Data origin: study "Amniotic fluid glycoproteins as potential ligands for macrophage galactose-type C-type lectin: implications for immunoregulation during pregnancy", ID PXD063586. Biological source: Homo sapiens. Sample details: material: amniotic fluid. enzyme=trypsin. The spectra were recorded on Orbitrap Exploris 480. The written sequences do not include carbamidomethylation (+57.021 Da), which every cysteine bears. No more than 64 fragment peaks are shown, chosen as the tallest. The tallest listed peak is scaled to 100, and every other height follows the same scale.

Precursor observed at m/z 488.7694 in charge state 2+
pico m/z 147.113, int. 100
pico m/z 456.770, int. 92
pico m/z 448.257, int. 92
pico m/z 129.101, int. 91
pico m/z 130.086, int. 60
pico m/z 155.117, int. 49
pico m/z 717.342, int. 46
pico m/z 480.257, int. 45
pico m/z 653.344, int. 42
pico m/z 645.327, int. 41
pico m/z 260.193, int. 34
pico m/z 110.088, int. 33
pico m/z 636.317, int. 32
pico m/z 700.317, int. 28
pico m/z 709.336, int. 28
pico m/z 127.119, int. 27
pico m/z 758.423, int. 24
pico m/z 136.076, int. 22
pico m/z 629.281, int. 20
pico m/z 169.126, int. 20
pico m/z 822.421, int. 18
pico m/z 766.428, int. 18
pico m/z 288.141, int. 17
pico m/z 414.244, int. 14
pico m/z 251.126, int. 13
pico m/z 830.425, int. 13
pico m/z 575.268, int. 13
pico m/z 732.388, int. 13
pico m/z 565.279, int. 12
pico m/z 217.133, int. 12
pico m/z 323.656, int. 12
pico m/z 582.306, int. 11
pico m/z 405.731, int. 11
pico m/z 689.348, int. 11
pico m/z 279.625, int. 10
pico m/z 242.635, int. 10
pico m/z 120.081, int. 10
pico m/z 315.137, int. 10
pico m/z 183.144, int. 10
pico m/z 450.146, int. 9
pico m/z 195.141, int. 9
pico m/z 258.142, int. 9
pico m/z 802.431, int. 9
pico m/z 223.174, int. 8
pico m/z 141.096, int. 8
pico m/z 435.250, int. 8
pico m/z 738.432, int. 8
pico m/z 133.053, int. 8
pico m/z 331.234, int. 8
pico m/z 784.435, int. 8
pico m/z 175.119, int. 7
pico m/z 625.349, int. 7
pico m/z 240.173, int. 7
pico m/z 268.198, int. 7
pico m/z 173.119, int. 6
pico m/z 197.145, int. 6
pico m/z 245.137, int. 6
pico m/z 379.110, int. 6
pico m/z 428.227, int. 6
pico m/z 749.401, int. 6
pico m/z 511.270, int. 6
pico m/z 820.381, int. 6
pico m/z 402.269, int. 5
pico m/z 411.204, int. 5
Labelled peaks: 129.101 [y1-H2O], 130.086 [y1-NH3], 147.113 [y1], 155.117 [b1], 260.193 [y2], 268.198 [b2], 279.625 [b4-NH3++], 288.141 [b4++], 315.137 [b5-NH3++], 323.656 [b5++], 331.234 [y3], 379.110 [internal CM[+15.9949]A], 402.269 [y4], 411.204 [b3-NH3], 428.227 [b3], 450.146 [internal CM[+15.9949]AA], 456.770 [prec-CH4SO++], 480.257 [prec-NH3++], 511.270 [b4-CH4SO], 575.268 [b4], 582.306 [b5-CH4SO], 629.281 [b5-NH3], 653.344 [b6-CH4SO], 689.348 [a6], 700.317 [b6-NH3], 709.336 [y6], 717.342 [b6], 758.423 [y7-CH4SO], 766.428 [b7-CH4SO], 802.431 [a7], 822.421 [y7], 830.425 [b7]
Ranking: {"[+26.0157]-KLCM[+15.9949]AALK": "very likely"}
Theoretical neutral mass: 975.5245 Da | Precursor error: -0.3 ppm | Share of listed intensity explained: 64% | Bonds covered: 7 of 7 | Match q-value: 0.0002 | Neutral mass: 975.524 Da